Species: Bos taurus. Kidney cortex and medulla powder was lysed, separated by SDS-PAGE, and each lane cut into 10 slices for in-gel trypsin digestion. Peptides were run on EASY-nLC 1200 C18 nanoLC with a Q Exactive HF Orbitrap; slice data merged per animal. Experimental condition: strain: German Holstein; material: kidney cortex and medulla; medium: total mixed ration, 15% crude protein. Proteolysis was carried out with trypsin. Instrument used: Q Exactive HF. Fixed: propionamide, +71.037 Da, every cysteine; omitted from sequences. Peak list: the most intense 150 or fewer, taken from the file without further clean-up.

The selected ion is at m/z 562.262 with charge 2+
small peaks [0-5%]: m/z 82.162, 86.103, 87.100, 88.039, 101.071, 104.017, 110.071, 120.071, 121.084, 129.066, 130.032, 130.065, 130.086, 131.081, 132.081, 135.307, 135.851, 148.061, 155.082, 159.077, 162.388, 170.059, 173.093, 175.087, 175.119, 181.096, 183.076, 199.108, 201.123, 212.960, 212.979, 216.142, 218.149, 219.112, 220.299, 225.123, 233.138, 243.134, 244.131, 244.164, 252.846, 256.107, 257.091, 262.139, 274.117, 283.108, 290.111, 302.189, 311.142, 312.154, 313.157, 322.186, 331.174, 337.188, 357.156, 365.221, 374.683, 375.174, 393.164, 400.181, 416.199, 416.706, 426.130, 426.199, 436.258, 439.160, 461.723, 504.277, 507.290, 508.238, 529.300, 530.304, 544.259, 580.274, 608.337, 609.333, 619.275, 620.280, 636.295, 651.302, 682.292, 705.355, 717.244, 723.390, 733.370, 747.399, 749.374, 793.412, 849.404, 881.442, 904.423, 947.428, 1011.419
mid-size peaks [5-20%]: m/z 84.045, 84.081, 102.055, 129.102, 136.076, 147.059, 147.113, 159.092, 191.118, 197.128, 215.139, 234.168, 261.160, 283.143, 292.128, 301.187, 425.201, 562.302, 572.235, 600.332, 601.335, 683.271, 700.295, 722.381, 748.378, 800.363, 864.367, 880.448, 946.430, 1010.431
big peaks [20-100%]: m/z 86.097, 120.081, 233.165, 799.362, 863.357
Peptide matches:
- IFYQM(ox)YDK (prob. 99%)
Chemical formula: C53H74N10O15S
Intensity explained: 57%
Bond coverage: 7 of 7
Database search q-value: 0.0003
Order not fixed by the main ion series: none
Matched peaks:
147.113: y_1
262.139: y_2
425.201: y_3
572.235: y_4
700.295: y_5
863.357: y_6
1010.431: y_7
261.160: b_2
129.102: y_1-18
130.086: y_1-17
244.131: y_2-18
508.238: y_4-64
636.295: y_5-64
683.271: y_5-17
799.362: y_6-64
946.430: y_7-64
682.292: b_5-17
233.165: a_2
292.128: int(YQ)
426.130: int(M(ox)YD)
84.045: immonium Q-17
84.081: immonium K-17
86.097: immonium L/I
88.039: immonium D
101.071: immonium Q
120.081: immonium F
136.076: immonium Y
87.100: immonium L/I M+1
121.084: immonium F M+1
234.168: a_2 M+1
800.363: y_6-64 M+1
864.367: y_6 M+1
947.428: y_7-64 M+1
Probably co-isolated: ELSANTAAFAK (2+), giving y_2 218.149, b_2 243.134, y_5 507.290, y_6 608.337, y_7 722.381, y_9 880.448